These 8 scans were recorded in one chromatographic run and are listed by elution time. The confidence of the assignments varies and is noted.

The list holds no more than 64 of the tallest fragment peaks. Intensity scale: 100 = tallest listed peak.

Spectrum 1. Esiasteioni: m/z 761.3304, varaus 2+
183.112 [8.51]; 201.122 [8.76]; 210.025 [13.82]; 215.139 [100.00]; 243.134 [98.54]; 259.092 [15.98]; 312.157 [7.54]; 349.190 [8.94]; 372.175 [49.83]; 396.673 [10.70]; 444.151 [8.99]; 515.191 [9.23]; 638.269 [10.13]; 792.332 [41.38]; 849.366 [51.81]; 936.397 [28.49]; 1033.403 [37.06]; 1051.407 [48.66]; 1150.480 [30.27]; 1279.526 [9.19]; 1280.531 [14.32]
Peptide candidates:
1. IEEVS[+27.9949]SGPGC[+57.0215]EAMK, probability 85%
2. something else, probability 15%
Chemical formula: C61H100N16O25S2
Protein match: Fibrinogen alpha chain (LOC106578169, A0A1S3N9Y0)
Precursor neutral mass: 1520.646 Da
Ion assignments: a2 = 215.139; b2 = 243.134; y8 = 849.366; b3 = 372.175; y10 = 1051.407; y7 = 792.332; y10-H2O = 1033.403; y11 = 1150.480; y9 = 936.397; internal EE = 259.092; y12 isotope = 1280.531; y7 2+ = 396.673; y5 = 638.269; internal PGC[+57.0215]EA = 515.191; y12 = 1279.526; internal PGC[+57.0215]E = 444.151; y3 = 349.190

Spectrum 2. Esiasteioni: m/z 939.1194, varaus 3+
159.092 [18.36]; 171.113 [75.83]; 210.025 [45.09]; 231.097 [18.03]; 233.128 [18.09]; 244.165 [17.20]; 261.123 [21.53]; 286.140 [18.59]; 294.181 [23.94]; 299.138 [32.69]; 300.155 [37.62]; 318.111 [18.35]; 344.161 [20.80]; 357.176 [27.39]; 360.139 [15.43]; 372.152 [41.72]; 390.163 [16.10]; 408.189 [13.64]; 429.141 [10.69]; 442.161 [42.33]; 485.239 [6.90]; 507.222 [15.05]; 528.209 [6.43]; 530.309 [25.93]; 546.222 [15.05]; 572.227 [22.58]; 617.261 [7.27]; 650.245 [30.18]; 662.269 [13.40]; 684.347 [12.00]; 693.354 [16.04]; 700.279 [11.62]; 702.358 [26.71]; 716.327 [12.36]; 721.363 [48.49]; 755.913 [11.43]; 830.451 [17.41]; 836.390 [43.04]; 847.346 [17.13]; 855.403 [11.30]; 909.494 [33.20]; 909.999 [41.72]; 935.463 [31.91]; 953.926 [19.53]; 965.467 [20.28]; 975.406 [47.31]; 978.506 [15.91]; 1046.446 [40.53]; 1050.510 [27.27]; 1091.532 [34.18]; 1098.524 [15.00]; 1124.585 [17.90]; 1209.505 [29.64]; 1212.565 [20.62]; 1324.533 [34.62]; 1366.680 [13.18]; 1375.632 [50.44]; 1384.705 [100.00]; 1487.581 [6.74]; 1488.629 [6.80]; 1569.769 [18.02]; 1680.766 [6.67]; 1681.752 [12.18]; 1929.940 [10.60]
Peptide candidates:
1. GLEMDAVAVTEEGQPYFFKGDHVFK with an M+1 precursor, probability 70%
2. GLEMDAVAVTEEGQ[+0.9840]PYFFKGDHVFK, probability 10%
3. something else, probability 20%
Protein match: Hemopexin (hpxa, A0A1S3PQV6)
Precursor neutral mass: 2814.336 Da (M+1 peak)
Ion assignments (first sequence): y11 = 1384.705; b2 = 171.113; b3 = 300.155; internal DAVA = 357.176; y6 = 702.358; y4 = 530.309; y2 = 294.181; internal DAV = 286.140; internal MDA = 318.111; y9 = 1124.585; y7 = 830.451; internal TEE = 360.139; b5 = 546.222; internal PYF = 408.189; b7 = 716.327; y6-H2O = 684.347; b6 = 617.261; b5-H2O = 528.209

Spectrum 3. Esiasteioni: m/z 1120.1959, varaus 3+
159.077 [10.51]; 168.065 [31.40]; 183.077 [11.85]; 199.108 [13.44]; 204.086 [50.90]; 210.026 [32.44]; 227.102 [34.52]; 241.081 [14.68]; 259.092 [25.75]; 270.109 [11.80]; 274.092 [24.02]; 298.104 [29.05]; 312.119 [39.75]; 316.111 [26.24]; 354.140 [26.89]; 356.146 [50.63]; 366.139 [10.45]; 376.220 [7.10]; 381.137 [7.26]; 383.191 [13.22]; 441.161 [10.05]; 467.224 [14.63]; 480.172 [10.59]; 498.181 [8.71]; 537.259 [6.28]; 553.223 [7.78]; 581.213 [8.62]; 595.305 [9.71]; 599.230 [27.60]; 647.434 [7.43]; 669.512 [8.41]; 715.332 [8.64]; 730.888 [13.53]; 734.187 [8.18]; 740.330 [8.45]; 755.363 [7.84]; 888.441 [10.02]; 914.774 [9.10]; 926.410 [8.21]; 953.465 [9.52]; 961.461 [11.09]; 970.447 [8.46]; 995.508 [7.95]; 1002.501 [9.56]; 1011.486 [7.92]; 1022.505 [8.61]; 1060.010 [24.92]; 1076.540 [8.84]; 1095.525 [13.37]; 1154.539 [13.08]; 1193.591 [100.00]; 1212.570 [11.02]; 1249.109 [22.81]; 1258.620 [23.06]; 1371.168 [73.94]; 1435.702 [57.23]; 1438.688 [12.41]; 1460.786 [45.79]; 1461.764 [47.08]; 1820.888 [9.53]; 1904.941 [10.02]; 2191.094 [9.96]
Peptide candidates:
1. QAEEGTPEEPVADVEEADGEQGTLERLTSAAK with an M+2 precursor, probability 80%
2. Q[+0.9840]AEEGTPEEPVADVEEADGEQGTLERLTSAAK with an M+1 precursor, probability 10%
Protein match: Apolipoprotein C-II (LOC106605686, A0A1S3RXS9)
Precursor neutral mass: 3357.566 Da (M+2 peak)
Ion assignments (first sequence): y23 2+ = 1193.591; y26 2+ = 1371.168; internal PEE = 356.146; y14 = 1460.786; b3-NH3 = 312.119; b6-NH3 = 599.230; y20 2+ = 1060.010; y24-H2O 2+ = 1249.109; y14 2+ = 730.888; y21 2+ = 1095.525; internal PVAD = 383.191; b2-NH3 = 183.077; b4-NH3 = 441.161; y17 2+ = 888.441; y18 = 1904.941; y19 2+ = 1002.501; b5-NH3 = 498.181; y4 = 376.220

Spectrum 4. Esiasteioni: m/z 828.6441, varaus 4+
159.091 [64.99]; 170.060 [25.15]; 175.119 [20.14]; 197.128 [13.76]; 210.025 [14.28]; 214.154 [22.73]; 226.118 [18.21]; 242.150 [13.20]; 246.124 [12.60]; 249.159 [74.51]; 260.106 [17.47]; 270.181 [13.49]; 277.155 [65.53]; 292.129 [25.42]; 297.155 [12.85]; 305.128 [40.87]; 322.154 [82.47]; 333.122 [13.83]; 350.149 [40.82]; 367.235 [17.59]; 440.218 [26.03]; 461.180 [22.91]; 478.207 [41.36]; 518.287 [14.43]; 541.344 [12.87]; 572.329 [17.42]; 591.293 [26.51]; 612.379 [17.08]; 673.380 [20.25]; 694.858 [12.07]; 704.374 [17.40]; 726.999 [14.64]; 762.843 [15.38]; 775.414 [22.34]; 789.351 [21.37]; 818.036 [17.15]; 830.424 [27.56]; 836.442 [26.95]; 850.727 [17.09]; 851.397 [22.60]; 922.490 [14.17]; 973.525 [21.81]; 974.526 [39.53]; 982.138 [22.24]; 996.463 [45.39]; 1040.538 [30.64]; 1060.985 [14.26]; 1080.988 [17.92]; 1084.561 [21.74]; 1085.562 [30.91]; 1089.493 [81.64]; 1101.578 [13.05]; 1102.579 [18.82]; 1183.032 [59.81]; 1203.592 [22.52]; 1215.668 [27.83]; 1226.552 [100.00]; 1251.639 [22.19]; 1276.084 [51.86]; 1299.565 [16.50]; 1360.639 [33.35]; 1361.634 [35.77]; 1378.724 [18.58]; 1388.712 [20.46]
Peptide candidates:
1. WYQIGIVSWGEGC[+57.0215]DRDGKYGFYTHLFR with an M+1 precursor, probability 99%
Chemical formula: C154H212N40O41S
Precursor neutral mass: 3310.547 Da (M+1 peak)
Ion assignments: a2 = 322.154; y18 2+ = 1089.493; imm W = 159.091; y16 2+ = 996.463; b3 = 478.207; b2 = 350.149; y23 2+ = 1360.639; y8 = 1040.538; y13 2+ = 830.424; y6 = 836.442; b4 = 591.293; b3-NH3 = 461.180; y9 = 1203.592; y11 = 1388.712; y5 = 673.380; y1 = 175.119; y18-NH3 2+ = 1080.988; y4 = 572.329; y21 3+ = 850.727; y17 2+ = 1060.985; internal GIV = 270.181; y11 2+ = 694.858

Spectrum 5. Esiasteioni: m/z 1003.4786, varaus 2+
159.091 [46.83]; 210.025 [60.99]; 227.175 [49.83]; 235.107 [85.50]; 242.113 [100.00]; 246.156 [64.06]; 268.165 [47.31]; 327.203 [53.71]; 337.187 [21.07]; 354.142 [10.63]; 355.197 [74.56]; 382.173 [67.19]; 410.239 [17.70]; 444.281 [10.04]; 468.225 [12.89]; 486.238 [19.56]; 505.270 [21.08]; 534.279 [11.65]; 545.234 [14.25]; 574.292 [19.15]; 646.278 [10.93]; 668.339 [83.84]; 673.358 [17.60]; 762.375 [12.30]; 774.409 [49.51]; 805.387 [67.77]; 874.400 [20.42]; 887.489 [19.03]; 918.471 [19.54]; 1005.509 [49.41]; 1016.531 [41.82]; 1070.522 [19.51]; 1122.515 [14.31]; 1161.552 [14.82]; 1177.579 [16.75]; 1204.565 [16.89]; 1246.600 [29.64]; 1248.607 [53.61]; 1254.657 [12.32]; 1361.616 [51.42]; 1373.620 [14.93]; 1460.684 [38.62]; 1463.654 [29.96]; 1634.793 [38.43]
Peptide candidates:
1. DWAGLSQGWSLHYTTQR, probability 90%
Chemical formula: C90H128N26O27
Precursor neutral mass: 2004.943 Da
Ion assignments: y5 = 668.339; y6 = 805.387; y10 = 1248.607; y8 = 1005.509; imm W = 159.091; y4 = 505.270; y7 = 918.471

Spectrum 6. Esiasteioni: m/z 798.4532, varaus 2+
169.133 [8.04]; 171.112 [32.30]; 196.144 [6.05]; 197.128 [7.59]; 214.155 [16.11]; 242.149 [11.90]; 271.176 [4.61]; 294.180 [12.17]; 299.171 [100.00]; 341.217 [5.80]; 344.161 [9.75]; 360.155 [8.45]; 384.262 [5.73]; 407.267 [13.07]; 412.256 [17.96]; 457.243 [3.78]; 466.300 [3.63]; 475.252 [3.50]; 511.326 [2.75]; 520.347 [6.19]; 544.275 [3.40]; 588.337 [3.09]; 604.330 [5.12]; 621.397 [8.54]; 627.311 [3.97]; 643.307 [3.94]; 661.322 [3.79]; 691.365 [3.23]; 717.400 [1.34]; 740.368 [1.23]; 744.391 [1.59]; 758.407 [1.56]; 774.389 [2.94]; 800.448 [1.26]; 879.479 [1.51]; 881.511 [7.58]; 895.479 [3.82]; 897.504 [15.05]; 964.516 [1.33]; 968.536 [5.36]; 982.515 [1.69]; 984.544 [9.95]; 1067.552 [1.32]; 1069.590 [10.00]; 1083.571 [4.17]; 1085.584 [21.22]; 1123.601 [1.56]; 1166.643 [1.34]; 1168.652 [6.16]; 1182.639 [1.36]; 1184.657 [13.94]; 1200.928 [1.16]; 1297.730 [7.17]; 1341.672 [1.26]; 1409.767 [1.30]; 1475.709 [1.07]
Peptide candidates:
1. GIQIVTSP[+15.9949]YTILFK, probability 65%
2. something else, probability 35%
Precursor neutral mass: 1594.892 Da
Ion assignments: b3 = 299.171; b2 = 171.112; y9 = 1085.584; b4 = 412.256; internal IQ-CO = 214.155; y7 = 897.504; y10 = 1184.657; y3 = 407.267; y2 = 294.180; internal IQ = 242.149; y8 = 984.544; y5 = 621.397; y11 = 1297.730; y4 = 520.347; internal QIV = 341.217; a4 = 384.262; internal P[+15.9949]YTIL = 604.330; a3 = 271.176; b5 = 511.326; y10-H2O = 1166.643

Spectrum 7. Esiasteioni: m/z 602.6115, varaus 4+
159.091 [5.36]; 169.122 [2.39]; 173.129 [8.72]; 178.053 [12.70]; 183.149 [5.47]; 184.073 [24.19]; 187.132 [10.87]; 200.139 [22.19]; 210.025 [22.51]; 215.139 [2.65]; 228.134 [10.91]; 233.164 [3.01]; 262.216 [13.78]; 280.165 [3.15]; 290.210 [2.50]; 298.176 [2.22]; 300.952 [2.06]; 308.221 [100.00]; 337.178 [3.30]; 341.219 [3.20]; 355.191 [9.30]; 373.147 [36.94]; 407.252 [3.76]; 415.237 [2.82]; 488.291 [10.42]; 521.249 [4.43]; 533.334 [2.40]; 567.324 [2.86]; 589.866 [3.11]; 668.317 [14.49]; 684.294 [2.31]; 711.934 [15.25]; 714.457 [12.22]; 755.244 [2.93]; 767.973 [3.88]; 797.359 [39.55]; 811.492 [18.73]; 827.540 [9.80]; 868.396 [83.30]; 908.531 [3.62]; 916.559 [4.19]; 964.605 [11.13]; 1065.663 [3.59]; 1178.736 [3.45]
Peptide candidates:
1. NLLFSPISISGVLTHLLLGARGK with an M+1 precursor, probability 99%
Chemical formula: C111H188N30O29
Precursor neutral mass: 2406.417 Da (M+1 peak)
Ion assignments: a2 = 200.139; y16 2+ = 811.492; y7 = 714.457; y9 = 964.605; b2 = 228.134; b4 = 488.291; y8 = 827.540; y18 2+ = 916.559; y15 2+ = 767.973; y10 = 1065.663; y11 = 1178.736; b3 = 341.219; internal SPI-H2O = 280.165; y11 2+ = 589.866; y10 2+ = 533.334; internal SPI = 298.176

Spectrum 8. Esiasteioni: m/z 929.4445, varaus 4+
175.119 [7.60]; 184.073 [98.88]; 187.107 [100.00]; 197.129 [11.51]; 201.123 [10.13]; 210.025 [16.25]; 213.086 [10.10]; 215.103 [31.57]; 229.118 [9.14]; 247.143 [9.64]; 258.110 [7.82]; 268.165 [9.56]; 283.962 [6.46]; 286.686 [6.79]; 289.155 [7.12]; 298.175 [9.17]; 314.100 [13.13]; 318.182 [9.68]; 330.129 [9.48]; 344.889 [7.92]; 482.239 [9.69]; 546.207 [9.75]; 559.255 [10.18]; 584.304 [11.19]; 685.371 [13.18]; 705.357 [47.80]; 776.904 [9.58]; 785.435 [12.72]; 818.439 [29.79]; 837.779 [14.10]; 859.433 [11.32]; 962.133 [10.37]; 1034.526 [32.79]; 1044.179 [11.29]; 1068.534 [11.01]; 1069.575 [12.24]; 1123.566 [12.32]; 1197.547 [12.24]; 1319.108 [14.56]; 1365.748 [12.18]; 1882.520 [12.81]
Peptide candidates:
1. DVDDTLTAFVLIAM[+15.9949]QEAHTFC[+57.0215]N[+0.9840]GISELPDSMKK with an M+1 precursor, probability 50%
2. DVDDTLTAFVLIAM[+15.9949]QEAHTFC[+57.0215]NGISELPDSMKK with an M+2 precursor, probability 35%
3. something else, probability 15%
Protein match: LOW QUALITY PROTEIN: complement C3 (LOC106586139, A0A1S3PMF1)
Precursor neutral mass: 3713.749 Da (M+1 peak)
Ion assignments (first sequence): a2 = 187.107; y6 = 705.357; y9 = 1034.526; b2 = 215.103; y7 = 818.439; y23 2+ = 1319.108; y21-NH3 2+ = 1197.547; internal PDSMK = 559.255; internal IS = 201.123; internal PD = 213.086; b5 = 546.207; internal AFV = 318.182; y4 2+ = 247.143; b3 = 330.129; internal QE = 258.110

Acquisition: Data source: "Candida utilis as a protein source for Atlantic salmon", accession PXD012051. The sample is from Salmo salar. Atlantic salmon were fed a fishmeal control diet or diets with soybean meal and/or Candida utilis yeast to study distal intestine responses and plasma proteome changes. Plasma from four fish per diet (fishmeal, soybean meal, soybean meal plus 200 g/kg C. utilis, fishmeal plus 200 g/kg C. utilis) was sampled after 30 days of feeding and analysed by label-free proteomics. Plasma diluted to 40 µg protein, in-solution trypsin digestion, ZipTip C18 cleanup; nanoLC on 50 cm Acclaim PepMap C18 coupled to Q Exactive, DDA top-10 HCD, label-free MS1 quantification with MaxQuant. Proteins were cut into peptides with trypsin. The spectra were recorded on Q Exactive.